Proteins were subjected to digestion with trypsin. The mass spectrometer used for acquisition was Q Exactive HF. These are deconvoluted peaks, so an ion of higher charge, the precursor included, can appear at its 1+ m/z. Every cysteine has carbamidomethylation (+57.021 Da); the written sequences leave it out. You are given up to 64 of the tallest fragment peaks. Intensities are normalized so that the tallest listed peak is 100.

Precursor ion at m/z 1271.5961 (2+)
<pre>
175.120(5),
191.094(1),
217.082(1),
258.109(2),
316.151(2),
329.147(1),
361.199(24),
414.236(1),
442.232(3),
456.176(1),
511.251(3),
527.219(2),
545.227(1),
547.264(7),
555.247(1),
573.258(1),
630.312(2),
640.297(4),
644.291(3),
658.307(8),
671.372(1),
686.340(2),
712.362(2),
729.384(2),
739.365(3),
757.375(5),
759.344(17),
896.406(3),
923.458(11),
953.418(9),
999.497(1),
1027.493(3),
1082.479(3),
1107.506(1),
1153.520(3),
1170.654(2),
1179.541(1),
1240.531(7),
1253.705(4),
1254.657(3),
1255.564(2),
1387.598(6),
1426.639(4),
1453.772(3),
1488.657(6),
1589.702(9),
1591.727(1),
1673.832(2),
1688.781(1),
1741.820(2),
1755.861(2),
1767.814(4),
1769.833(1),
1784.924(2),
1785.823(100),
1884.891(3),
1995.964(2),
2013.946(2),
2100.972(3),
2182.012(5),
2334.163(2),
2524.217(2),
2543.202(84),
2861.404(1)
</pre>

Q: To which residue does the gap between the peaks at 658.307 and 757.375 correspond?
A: They sit 99.068 apart, and that matches valine (V) (residue mass 99.068).

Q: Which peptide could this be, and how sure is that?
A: LAAGESEVPVTTFSAEGHPDADWR - very high, 99%

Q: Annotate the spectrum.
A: 175.120 y1; 217.082 int ES; 258.109 int AGE; 316.151 int SEV; 329.147 int AAGE; 361.199 y2; 414.236 a5; 442.232 b5; 511.251 b6-H2O; 547.264 y4; 630.312 a7; 640.297 b7-H2O; 644.291 y5-H2O; 658.307 b7; 729.384 a8; 739.365 b8-H2O; 757.375 b8; 759.344 y6; 896.406 y7; 953.418 y8; 1082.479 y9; 1153.520 y10; 1179.541 y22^2+; 1240.531 y11; 1387.598 y12; 1488.657 y13; 1589.702 y14; 1688.781 y15; 1767.814 y16-H2O; 1785.823 y16; 1884.891 y17; 1995.964 b20; 2013.946 y18; 2100.972 y19; 2182.012 b22